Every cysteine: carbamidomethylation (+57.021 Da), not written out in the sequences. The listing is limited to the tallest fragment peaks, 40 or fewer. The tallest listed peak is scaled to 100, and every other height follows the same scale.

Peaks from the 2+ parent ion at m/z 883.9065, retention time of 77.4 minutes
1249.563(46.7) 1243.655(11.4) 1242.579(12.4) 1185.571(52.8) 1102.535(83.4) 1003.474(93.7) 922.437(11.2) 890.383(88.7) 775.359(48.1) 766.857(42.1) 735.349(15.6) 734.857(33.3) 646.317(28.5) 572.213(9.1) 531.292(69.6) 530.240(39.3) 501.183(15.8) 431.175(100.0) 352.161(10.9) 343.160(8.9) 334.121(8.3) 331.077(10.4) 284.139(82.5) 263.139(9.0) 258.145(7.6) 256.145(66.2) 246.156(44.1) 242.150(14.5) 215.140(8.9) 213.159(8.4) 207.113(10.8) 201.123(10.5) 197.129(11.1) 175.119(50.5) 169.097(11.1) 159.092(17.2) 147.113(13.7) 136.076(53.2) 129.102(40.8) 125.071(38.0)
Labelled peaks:
* 136.076 = imm Y
* 159.092 = imm W
* 169.097 = internal AP
* 175.119 = y(1)
* 207.113 = a(2)
* 213.159 = internal VI
* 246.156 = y(2)
* 256.145 = internal PW-CO
* 284.139 = internal PW
* 334.121 = internal WM(ox)
* 431.175 = internal PWM(ox)
* 530.240 = internal PWM(ox)V
* 531.292 = y(5)
* 646.317 = y(6)
* 734.857 = y(13)-CH4SO^2
* 766.857 = y(13)^2
* 775.359 = y(7)
* 890.383 = y(8)
* 1003.474 = y(9)
* 1102.535 = y(10)
* 1185.571 = y(11)-CH4SO
* 1249.563 = y(11)
Leading candidate: YAPWM(ox)VIDEDGVEAR (confident)
PTMs: oxidation on M5; Molecular formula: C78H115N19O26S; Monoisotopic mass: 1765.7981 Da; Error: +0.2 ppm; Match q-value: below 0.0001; Species: Phaeocystis antarctica; Precursor neutral mass: 1765.798 Da

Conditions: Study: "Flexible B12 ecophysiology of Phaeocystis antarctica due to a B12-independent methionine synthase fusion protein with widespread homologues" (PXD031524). Derived from Phaeocystis antarctica. Protease: trypsin. The peptides were measured on Q Exactive.